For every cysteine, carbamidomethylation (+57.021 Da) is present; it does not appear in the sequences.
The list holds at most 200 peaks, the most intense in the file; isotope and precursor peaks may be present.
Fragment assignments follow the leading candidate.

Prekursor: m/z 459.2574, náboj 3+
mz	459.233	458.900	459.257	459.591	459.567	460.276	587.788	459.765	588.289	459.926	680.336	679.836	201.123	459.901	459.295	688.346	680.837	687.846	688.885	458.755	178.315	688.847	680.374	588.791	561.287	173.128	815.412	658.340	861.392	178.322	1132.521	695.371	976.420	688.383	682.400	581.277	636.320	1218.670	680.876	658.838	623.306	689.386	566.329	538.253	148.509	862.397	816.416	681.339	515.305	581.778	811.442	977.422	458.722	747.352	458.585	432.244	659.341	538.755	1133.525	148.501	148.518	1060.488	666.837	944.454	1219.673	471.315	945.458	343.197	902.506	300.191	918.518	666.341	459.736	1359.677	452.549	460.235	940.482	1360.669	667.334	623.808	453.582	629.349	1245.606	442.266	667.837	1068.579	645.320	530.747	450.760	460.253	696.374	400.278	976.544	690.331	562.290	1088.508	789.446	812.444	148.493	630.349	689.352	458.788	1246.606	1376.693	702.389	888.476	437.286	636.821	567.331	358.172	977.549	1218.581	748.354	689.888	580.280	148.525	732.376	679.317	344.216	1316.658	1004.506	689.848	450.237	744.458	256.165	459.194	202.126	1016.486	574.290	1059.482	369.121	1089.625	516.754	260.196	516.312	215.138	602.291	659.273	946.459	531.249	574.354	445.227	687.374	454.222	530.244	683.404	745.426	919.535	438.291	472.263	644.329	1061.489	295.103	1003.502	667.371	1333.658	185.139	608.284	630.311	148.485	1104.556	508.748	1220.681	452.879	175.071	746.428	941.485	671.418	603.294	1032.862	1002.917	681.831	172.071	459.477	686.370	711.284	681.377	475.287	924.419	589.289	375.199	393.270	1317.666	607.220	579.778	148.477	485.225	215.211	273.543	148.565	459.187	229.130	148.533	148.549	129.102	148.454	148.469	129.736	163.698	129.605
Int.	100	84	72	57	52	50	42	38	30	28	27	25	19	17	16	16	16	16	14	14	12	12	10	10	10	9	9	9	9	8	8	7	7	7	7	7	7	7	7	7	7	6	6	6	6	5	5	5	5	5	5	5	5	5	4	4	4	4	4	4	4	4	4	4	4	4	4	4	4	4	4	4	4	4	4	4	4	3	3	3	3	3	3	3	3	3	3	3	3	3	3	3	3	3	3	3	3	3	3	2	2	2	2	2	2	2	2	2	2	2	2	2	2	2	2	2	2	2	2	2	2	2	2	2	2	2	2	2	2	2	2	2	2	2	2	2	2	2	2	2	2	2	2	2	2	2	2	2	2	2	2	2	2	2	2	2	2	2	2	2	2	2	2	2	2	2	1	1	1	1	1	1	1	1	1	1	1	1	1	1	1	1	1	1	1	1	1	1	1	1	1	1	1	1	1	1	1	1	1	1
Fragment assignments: z4 (472.263); z7 +ELP (811.442); z8 +E (940.482); z9 +K (1068.579); b7 (888.476); c3 +KYK (437.286); c4 +E (566.329); c5 +E (695.371); c8 +LPA (976.544); c9 +L (1089.625); c10 +E (1218.670); z6+H (683.404); z7+H (812.444); z8+H (941.485); precursor-NH3(3+) (453.582); precursor(3+) (459.257); precursor(2+) (688.383); c4+i (567.331); c5+i (696.374); c8+i (977.549); c10+i (1219.673); c10+2i (1220.681)
Suggested sequence: KYKEELPALER, probable, 90%
Modifications: none
Matched intensity: 11%
Cleavages seen: 8 of 10
Measured neutral mass: 1374.750 Da
Stretches of unproven order: K1-Y2, L6-P7

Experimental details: Experimental condition: organism: Homo sapiens; method: Orbitrap Fusion Lumos, trypsin digest, EThcD. Proteins were proteolysed with trypsin. The fragmentation method was EThcD.